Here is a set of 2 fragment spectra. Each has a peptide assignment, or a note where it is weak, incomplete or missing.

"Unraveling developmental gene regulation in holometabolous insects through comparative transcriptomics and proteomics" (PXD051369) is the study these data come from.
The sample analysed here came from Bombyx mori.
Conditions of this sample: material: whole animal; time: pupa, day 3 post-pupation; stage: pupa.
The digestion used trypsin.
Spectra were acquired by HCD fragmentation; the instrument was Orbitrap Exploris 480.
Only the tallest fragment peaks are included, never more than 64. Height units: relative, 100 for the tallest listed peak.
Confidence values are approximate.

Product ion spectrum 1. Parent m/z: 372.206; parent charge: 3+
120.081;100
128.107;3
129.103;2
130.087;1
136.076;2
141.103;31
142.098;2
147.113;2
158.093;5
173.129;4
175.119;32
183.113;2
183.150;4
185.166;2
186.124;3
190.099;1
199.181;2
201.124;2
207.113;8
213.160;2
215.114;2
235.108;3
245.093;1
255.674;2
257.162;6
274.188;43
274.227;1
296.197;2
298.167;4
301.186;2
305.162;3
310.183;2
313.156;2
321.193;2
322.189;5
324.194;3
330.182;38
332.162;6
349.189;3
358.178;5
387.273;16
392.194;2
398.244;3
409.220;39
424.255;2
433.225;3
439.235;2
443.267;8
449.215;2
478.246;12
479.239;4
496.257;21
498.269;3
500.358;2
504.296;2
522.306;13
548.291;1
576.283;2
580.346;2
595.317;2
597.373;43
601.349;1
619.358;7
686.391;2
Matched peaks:
120.081  F immonium
136.076  Y immonium
158.093  y1-NH3
173.129  int. LS-CO
175.119  y1
183.113  int. LS-H2O
201.124  int. LS
207.113  int. SF-CO
235.108  int. SF
305.162  y2-NH3
310.183  y5²⁺
321.193  a2
322.189  y2
332.162  b2-NH3
349.189  b2
392.194  y3-NH3
409.220  y3
478.246  b3-H2O
496.257  b3
504.296  y4-H2O
522.306  y4
576.283  b4-NH3
601.349  y5-H2O
619.358  y5
Ranked matches:
  K(+57.02)YFPLSFR [uncertain]
  (+57.02)-KYFPLSFR [outside chance]

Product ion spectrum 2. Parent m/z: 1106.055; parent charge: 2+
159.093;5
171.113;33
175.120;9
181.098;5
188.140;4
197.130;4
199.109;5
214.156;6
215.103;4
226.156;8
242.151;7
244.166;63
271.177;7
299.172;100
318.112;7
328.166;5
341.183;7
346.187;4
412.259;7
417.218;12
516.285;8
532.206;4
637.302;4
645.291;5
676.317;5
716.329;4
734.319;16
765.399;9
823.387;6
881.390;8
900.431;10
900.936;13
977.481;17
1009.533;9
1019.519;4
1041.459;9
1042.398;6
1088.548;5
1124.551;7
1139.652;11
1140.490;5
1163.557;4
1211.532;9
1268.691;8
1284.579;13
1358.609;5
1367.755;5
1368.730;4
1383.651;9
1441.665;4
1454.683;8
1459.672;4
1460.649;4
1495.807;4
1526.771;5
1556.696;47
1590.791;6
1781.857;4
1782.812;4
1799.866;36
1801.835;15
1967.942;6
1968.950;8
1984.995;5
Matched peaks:
171.113  b2
181.098  int. PT-H2O
199.109  int. PT
214.156  int. LQ-CO
226.156  y2-H2O
242.151  int. LQ
244.166  y2
271.177  a3
299.172  b3
341.183  y3-H2O
412.259  b4
417.218  int. PTFA
516.285  int. PTFAV
637.302  y5
676.317  int. PTFAVC(+57.02)
734.319  int. PDKFMD
765.399  y6
900.431  y15²⁺
900.936  y15²⁺ M+1
977.481  y8
1124.551  y9
1284.579  y10
1383.651  y11
1454.683  y12
1781.857  y15-H2O
1782.812  y15-NH3
1799.866  y15
1967.942  b17
1968.950  b17 M+1
Ranked matches:
  GLQIPTFAVC(+57.02)FPDKFMDPK [favoured]